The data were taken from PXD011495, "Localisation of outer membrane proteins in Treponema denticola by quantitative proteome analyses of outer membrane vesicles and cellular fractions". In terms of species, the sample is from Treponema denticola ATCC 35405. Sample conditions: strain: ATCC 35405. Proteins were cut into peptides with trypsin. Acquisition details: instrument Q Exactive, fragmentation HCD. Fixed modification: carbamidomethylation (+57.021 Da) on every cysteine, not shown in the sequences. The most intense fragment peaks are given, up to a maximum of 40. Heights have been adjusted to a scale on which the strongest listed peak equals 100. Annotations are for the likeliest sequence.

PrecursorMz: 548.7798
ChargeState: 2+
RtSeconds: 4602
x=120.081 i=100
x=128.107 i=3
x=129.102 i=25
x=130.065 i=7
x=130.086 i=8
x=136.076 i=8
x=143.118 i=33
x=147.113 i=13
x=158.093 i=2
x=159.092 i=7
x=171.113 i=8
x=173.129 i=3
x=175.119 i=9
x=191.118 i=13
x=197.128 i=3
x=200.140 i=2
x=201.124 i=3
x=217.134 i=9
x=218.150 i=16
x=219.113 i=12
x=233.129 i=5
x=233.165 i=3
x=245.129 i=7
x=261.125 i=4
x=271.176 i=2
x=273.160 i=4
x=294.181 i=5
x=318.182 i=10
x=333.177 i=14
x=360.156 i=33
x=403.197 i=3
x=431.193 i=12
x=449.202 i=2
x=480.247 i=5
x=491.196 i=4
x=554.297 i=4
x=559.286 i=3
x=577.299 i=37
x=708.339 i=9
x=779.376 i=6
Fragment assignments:
  147.113 y1 +K
  218.150 y2 +A
  333.177 y3 +D
  480.247 y4 +F
  577.299 y5 +P
  708.339 y6 +M
  779.376 y7 +A
  171.113 b2 +GL
  318.182 b3 +F
  129.102 y1-H2O
  130.086 y1-NH3
  200.140 y2-H2O
  201.124 y2-NH3
  559.286 y5-H2O
  143.118 a2
  191.118 internal FA-CO
  217.134 internal PF-CO
  219.113 internal FA
  245.129 internal PF
  360.156 internal PFD
  431.193 internal PFDA
  491.196 internal MPFD
  120.081 imm(F)
Candidate sequences:
#1 GLFAMPFDAK [0.99]
Calculated monoisotopic mass: 1095.5423 Da
Protein match: M23/M37 peptidase domain protein (TDE_2189, Q73KM8)
Protein positions: 181-190
Neutral mass: 1095.545 Da
Order not fixed by the main ion series: G1-L2